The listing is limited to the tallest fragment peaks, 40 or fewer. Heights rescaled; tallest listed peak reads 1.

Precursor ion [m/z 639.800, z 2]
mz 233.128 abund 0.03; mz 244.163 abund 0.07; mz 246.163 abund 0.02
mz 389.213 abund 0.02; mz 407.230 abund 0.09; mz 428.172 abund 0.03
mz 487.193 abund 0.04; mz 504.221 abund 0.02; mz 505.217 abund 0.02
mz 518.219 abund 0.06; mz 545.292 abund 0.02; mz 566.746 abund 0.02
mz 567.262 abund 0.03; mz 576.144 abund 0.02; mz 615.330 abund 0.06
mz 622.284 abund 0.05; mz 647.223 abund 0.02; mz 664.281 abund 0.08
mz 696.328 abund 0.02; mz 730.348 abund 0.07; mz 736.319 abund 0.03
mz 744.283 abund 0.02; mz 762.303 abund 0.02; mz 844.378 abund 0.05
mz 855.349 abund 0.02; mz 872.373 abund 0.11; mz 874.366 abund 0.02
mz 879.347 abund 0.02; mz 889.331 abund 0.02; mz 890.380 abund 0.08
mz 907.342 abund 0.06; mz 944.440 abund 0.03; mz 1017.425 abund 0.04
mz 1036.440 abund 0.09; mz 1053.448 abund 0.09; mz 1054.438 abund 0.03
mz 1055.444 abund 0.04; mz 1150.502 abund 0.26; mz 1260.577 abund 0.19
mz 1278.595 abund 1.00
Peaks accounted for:
244.163 → y2 +PK
407.230 → y3 +Y
615.330 → y5 +AH
730.348 → y6 +N(deam)
890.380 → y7 +C(cam)
1053.448 → y8 +Y
1150.502 → y9 +P
389.213 → b3 +KPY
664.281 → b5 +C(cam)N(deam)
872.373 → b7 +AH
518.219 → b8^2 +Y
566.746 → b9^2 +P
855.349 → b7-NH3
428.172 → b7-NH3^2
1017.425 → b8-H2O
844.378 → a7
1278.595 → parent
487.193 → int(N(deam)AHY)
Sequence: KPYC(cam)N(deam)AHYPK, 0.99
PTMs: carbamidomethylation on C4 and deamidation on N5
Bonds covered: 8 of 9

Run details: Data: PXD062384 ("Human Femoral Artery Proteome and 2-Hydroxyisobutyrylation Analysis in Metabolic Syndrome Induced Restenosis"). Sample organism: Homo sapiens. Proteolytic enzyme: trypsin. Acquisition instrument: timsTOF Pro. Charge deconvolution was applied to those fragments whose charge was readable.